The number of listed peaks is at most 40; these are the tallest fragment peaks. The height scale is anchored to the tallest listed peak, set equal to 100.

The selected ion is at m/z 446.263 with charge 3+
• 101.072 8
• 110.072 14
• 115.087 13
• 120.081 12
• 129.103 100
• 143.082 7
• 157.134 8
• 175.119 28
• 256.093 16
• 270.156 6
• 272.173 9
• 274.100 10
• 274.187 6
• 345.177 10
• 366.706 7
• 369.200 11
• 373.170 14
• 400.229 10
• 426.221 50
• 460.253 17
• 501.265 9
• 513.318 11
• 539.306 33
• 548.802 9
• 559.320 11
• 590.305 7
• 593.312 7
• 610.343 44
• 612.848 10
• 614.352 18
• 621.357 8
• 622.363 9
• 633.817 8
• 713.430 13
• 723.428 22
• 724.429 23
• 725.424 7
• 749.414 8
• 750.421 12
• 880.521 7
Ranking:
- IKDTGVIALGH[+57.0215]R: 90%
Molecular formula: C58H101N19O17 | Monoisotopic mass: 1335.7623 Da | Share of listed intensity explained: 41% | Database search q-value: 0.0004 | Residues whose order the peaks leave open: I1-V6
What each peak is: [(110.072, "imm(H)"), (175.119, "y1"), (270.156, "y4^2"), (345.177, "int(KDT)"), (369.200, "y2"), (373.170, "int(DTGV)"), (426.221, "y3"), (539.306, "y4"), (593.312, "y5-NH3"), (610.343, "y5"), (614.352, "b6"), (723.428, "y6")]

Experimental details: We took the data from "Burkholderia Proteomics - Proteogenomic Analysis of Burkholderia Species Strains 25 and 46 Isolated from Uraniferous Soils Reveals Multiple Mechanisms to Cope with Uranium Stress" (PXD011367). Derived from Burkholderia sp. H5.7(2011). The sample: strain: SRS-46; genome: SAMN08567954; material: cells; treatment: untreated (no uranium); dose: 0 µM uranium; time: 1 day; medium: 4 M medium with 0.04% yeast extract. Enzymatic digestion was performed using trypsin. Mass spectrometer used: Q Exactive.